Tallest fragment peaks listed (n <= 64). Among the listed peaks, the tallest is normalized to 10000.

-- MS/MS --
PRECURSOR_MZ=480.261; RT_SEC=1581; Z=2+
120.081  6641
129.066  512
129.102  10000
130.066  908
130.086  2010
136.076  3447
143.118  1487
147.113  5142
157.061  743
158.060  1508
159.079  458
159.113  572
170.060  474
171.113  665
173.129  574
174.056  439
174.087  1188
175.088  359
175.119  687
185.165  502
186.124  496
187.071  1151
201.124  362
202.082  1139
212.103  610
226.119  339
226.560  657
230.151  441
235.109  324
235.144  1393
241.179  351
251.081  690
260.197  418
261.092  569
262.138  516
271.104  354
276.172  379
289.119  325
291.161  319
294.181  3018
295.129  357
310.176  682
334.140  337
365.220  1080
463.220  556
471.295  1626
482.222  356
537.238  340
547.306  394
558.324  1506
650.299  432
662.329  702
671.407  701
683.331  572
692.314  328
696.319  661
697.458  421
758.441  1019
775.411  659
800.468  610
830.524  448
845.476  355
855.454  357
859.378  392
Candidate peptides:
* NSSLSPNLK	99%
Bonds covered: 7 of 8; Protein match: Tm0771-like C-terminal domain-containing protein (Ferpe_0211, H9UA19); Residues whose order the peaks leave open: P6-N7
Identified fragments: 147.11 is y1, 260.20 is y2, 471.30 is y4, 558.32 is y5, 671.41 is y6, 758.44 is y7, 845.48 is y8, 202.08 is b2, 129.10 is y1-H2O, 130.09 is y1-NH3, 271.10 is b3-H2O, 174.09 is a2, 175.09 is a2 M+1

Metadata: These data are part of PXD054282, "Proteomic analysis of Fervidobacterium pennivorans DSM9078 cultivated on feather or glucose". Source species: Fervidobacterium pennivorans DSM 9078. The sample: strain: DSM 9078; genome: CP003260. Protease: trypsin. The measurements were made on Orbitrap Exploris 480.